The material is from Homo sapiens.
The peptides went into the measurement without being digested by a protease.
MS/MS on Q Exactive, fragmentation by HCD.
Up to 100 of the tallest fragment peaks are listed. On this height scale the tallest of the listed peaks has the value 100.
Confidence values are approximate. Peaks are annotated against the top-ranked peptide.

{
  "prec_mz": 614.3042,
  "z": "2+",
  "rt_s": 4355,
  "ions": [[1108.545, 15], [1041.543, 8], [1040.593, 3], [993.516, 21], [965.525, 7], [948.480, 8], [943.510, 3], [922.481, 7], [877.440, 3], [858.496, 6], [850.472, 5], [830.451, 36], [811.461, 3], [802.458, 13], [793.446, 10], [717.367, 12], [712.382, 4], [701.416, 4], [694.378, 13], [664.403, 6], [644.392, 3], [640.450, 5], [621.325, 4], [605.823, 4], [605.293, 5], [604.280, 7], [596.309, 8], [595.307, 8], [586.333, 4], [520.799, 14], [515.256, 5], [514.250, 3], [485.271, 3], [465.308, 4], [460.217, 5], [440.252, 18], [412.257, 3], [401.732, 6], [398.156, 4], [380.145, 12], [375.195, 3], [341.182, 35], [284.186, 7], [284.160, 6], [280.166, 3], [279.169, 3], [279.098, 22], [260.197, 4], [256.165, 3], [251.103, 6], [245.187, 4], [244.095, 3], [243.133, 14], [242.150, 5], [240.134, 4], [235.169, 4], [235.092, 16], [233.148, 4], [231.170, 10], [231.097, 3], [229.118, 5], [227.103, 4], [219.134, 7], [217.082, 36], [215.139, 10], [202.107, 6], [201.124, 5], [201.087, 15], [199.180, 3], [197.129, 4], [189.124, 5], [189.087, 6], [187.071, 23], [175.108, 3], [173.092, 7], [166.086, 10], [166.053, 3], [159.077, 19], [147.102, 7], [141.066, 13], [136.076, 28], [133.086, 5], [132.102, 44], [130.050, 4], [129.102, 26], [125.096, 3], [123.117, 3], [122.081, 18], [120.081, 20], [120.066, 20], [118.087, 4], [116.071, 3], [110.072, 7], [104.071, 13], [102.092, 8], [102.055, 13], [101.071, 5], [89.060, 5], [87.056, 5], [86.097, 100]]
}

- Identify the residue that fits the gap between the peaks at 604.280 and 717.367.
  Observed 113.087, residue mass 113.084, matched to leucine or isoleucine (L/I).

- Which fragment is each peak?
  y1 +T at 120.066; y2 +D at 235.092; y3 +Y at 398.156; y8 at 1041.543; b2 +GE at 187.071; b5 +NFR at 604.280; b6 +L at 717.367; b7 +I at 830.451; b8 +Y at 993.516; b9 +D at 1108.545; y1-H2O at 102.055; y2-H2O at 217.082; y3-H2O at 380.145; a2 at 159.077; a7 at 802.458; a8 at 965.525; precursor-H2O^2 at 605.293; L/I immonium at 86.097; N immonium at 87.056; F immonium at 120.081; Y immonium at 136.076

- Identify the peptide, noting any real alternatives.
  - GENFRLIYDT - 99%

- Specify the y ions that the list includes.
  y1, y2, y3 and y8.

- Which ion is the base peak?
  Peak m/z 86.097 -> L/I immonium: the immonium ion of leucine or isoleucine.

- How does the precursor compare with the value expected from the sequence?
  Theoretical m/z = 614.3039, thus error = +0.6 ppm.

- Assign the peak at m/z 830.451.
  m/z 830.451 is assigned as b7, that is, the first 7 residues (GENFRLI), charge 1+.